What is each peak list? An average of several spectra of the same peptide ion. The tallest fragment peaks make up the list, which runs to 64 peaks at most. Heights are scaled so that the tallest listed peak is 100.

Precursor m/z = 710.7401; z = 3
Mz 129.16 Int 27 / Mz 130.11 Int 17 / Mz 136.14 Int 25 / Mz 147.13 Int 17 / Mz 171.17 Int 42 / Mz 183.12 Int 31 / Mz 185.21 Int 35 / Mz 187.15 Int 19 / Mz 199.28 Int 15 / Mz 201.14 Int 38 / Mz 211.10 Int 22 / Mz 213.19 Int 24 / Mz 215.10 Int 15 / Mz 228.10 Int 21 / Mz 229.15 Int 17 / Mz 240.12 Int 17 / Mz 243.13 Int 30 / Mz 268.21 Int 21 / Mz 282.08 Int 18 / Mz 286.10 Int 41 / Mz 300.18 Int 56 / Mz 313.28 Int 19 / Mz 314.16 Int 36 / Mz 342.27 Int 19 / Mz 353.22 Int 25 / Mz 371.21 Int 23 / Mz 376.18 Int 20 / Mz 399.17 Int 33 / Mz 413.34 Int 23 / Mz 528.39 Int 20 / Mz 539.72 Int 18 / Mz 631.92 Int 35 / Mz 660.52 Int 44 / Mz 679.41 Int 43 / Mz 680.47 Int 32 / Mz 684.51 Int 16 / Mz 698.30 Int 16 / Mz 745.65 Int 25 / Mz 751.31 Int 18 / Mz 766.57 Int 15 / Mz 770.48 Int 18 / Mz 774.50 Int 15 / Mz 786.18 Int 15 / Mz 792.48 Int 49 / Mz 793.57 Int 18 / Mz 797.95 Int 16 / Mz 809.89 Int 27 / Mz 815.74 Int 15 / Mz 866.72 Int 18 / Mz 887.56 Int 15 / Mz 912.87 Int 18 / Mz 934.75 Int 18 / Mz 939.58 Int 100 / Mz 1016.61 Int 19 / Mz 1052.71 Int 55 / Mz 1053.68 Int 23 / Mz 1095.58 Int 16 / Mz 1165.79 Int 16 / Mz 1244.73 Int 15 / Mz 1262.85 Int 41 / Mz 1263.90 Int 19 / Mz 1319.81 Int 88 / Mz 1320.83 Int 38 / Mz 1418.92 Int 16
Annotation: 129.16 y1-H2O, 147.13 y1, 171.17 b2, 300.18 b3, 376.18 y3, 399.17 b4, 631.92 y11(2+), 660.52 y12(2+), 679.41 y6, 745.65 y14(2+), 774.50 y7-H2O, 792.48 y7, 793.57 y7+i, 809.89 y15(2+), 866.72 y16(2+), 939.58 y8, 1052.71 y9, 1053.68 y9+i, 1165.79 y10, 1244.73 y11-H2O, 1262.85 y11, 1263.90 y11+i, 1319.81 y12, 1320.83 y12+i, 1418.92 y13
Suggested sequence: IGEVLEAVGPIIFLSTDTKK
Match probability: 99%
Molecular formula: C98H164N22O30
Monoisotopic mass: 2129.1984 Da
Cleavages seen: 15 of 19
Order not shown by the fragments: I1-G2, S15-D17, T18-K19

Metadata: Sample source (organism): Zea mays. The spectra were recorded with HCD fragmentation. Fragment m/z values are accurate only to about 0.5.